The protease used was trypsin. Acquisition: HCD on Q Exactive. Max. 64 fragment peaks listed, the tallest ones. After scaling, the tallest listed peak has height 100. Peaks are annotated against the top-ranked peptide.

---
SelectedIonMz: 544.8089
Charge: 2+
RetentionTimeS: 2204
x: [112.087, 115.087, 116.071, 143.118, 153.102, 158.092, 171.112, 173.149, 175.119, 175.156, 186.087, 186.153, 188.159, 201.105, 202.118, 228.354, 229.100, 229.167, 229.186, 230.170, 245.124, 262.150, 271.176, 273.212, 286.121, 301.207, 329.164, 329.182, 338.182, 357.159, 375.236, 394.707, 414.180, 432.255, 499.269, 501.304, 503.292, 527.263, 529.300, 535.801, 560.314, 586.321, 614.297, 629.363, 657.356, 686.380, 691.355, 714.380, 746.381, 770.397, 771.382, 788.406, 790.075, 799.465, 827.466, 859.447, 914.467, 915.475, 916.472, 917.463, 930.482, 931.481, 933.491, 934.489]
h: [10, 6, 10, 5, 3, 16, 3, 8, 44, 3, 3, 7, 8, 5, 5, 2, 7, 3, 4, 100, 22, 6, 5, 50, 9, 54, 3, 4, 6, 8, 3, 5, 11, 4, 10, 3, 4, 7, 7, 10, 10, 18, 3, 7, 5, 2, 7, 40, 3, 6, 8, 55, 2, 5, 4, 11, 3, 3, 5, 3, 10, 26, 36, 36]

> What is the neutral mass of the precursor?
1087.603 Da, from (m/z − 1.00728) × 2.

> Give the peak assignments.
{"175.119": "y_1", "262.150": "y_2", "375.236": "y_3", "432.255": "y_4", "503.292": "y_5", "560.314": "y_6", "691.355": "y_7", "788.406": "y_8", "394.707": "y_8^2", "301.207": "b_1", "529.300": "b_3", "586.321": "b_4", "657.356": "b_5", "714.380": "b_6", "827.466": "b_7", "158.092": "y_1-NH3", "245.124": "y_2-NH3", "770.397": "y_8-H2O", "771.382": "y_8-NH3", "273.212": "a_1", "501.304": "a_3", "629.363": "a_5", "686.380": "a_6", "799.465": "a_7", "535.801": "precursor-H2O^2", "143.118": "int. GI-CO", "171.112": "int. GI", "186.087": "int. GAG", "201.105": "int. PM-CO", "229.100": "int. PM", "286.121": "int. PMG", "329.182": "int. AGIS", "357.159": "int. PMGA", "414.180": "int. PMGAG", "527.263": "int. PMGAGI", "112.087": "imm R-NH3", "230.170": "cleaved tag"}

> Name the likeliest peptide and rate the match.
- (+229.16)-APMGAGISR, probability 0.99

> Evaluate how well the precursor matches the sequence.
The error is +2.0 ppm relative to the theoretical m/z of 544.8078.

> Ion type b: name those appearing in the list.
b1, b3, b4, b5, b6 and b7.